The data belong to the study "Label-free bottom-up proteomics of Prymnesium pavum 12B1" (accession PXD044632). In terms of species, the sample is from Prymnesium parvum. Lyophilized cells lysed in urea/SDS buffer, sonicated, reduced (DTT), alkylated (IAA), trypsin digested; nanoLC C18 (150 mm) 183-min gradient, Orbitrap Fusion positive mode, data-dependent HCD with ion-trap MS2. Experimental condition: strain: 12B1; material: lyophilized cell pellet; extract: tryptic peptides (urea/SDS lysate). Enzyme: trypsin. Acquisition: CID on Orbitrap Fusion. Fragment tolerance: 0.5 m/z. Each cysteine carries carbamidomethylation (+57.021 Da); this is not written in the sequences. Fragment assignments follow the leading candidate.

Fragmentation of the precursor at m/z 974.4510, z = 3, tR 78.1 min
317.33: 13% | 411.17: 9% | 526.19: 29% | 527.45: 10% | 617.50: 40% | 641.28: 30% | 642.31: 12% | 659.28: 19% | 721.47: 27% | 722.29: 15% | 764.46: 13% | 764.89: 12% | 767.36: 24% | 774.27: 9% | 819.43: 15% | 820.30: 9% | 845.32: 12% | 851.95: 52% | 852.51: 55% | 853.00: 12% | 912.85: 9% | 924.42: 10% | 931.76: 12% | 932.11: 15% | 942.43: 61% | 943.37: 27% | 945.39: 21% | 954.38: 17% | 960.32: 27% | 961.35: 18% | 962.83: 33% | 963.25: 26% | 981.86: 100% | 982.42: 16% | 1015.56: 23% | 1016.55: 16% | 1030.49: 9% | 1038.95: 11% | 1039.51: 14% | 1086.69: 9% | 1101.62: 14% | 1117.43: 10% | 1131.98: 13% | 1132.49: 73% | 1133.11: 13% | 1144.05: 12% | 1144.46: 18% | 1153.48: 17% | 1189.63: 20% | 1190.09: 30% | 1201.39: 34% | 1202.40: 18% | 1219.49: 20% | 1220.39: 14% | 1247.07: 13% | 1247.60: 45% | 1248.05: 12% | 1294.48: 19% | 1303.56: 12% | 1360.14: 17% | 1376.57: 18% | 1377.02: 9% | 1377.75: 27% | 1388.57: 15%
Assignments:
317.33,y3 +LGK
617.50,y6 +NSV
819.43,y8 +SD
1015.56,y10 +PV
851.95,y16++
981.86,y19++ +GSD
1039.51,y20++ +D
1132.49,y21++ +W
1189.63,y22++ +D
1247.07,y23++ +D
931.76,y27+++
659.28,b7
845.32,b8 +W
960.32,b9 +D
1219.49,b12 +GSD
954.38,b18++
1153.48,b22++
1303.56,b25++ +NSV
411.17,b5-H2O
526.19,b6-H2O
641.28,b7-H2O
942.43,b9-H2O
764.46,b15-H2O++
1086.69,b21-H2O++
1144.05,b22-H2O++
642.31,b7-H2O isotope
820.30,y8 isotope
961.35,b9 isotope
1016.55,y10 isotope
1220.39,b12 isotope
Call: EGGGKDDWDGSDAVRPYTPVSDNSVLGK
Reliability: very likely, 90%
Modifications: none; Chemical formula: C124H189N35O47; Calculated monoisotopic mass: 2920.3475 Da; Explained intensity: 53%; Bonds covered: 11 of 27; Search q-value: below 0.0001; Protein match: NADH-cytochrome b5 reductase (AB1Y20_009345, A0AB34K1W3); Position in protein: 63-90; Organism: Prymnesium parvum; Neutral mass: 2920.331 Da; Order not fixed by the main ion series: G2-K5, G10-D12, A13-T18, P19-V20, S21-D22, N23-V25, L26-K28